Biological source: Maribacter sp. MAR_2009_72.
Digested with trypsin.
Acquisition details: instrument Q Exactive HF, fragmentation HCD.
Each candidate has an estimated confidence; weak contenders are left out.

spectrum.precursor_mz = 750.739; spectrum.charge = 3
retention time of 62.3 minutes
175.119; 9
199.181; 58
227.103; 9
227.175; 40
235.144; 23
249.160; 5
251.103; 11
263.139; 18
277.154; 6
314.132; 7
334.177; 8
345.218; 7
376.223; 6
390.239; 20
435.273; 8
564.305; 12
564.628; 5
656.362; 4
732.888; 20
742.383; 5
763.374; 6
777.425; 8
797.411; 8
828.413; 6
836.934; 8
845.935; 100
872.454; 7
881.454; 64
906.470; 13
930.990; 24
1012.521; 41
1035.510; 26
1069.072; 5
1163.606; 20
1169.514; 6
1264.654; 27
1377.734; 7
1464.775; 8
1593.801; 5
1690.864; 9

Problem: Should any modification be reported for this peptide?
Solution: The answer is no.

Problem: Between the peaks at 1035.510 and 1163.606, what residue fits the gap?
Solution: The gap amounts to 128.096; the matching residue is lysine (K) at residue mass 128.095.

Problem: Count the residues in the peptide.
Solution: 19 residues.

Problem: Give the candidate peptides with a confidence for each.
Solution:
1. LLYVAPESLTKEENVEFLR: confident

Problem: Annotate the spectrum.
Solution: 175.119 is y(1) | 435.273 is y(3) | 777.425 is y(6) | 906.470 is y(7) | 1035.510 is y(8) | 1163.606 is y(9) | 1264.654 is y(10) | 1377.734 is y(11) | 1464.775 is y(12) | 732.888 is y(12)++ | 1593.801 is y(13) | 797.411 is y(13)++ | 1690.864 is y(14) | 845.935 is y(14)++ | 881.454 is y(15)++ | 930.990 is y(16)++ | 1012.521 is y(17)++ | 1069.072 is y(18)++ | 227.175 is b(2) | 390.239 is b(3) | 836.934 is y(14)-H2O++ | 872.454 is y(15)-H2O++ | 199.181 is a(2) | 227.103 is internal-PE | 235.144 is internal-YV-CO | 249.160 is internal-LY-CO | 263.139 is internal-YV | 277.154 is internal-LY | 314.132 is internal-PES | 334.177 is internal-YVA | 376.223 is internal-LYV | 656.362 is internal-PESLTK